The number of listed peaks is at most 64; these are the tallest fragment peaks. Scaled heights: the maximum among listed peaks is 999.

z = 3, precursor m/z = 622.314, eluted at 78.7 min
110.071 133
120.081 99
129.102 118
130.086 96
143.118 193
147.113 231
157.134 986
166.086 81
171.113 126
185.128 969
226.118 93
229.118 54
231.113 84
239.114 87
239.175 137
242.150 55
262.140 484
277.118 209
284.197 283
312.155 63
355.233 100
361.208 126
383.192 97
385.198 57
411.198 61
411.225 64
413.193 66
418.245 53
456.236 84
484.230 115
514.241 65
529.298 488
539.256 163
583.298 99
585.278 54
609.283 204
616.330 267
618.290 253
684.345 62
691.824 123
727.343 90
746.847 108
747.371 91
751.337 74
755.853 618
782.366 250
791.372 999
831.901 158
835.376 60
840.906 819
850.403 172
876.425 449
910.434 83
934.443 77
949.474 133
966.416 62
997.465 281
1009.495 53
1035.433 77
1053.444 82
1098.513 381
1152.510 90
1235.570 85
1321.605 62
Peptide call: LAVAGAFHTSYMSPAVDK (high)
Formula: C84H129N21O25S
Theoretical neutral mass: 1863.9189 Da
Cleavages seen: 16 of 17
Source protein: Malonyl-CoA:ACP transacylase (MAT) domain-containing protein (CHLRE_14g621650v5, A0A2K3CY26)
Residues: 244-261
Observed mass: 1863.920 Da
Stretches of unproven order: P14-A15
Peak labels: 110.071 imm H, 120.081 imm F, 129.102 y1-H2O, 130.086 y1-NH3, 143.118 internal-AV-CO, 147.113 y1, 157.134 a2, 171.113 internal-AV, 185.128 b2, 239.114 internal-HT, 242.150 internal-AVA, 262.140 y2, 284.197 b3, 355.233 b4, 361.208 y3, 383.192 internal-PAVD, 413.193 internal-GAFH, 529.298 y5, 609.283 y11-H2O^2+, 616.330 y6, 618.290 y11^2+, 691.824 y12^2+, 727.343 y13^2+, 746.847 y14-H2O^2+, 747.371 y7, 755.853 y14^2+, 782.366 y15-H2O^2+, 791.372 y15^2+, 831.901 y16-H2O^2+, 840.906 y16^2+, 876.425 y17^2+, 910.434 y8, 997.465 y9, 1098.513 y10, 1235.570 y11

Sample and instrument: Source organism: Chlamydomonas reinhardtii. The sample: material: soluble secretome of mating gametes; extract: SDS-PAGE gel slice, tryptic digest. Digestion: trypsin. Tandem mass spectra were obtained on Orbitrap Fusion.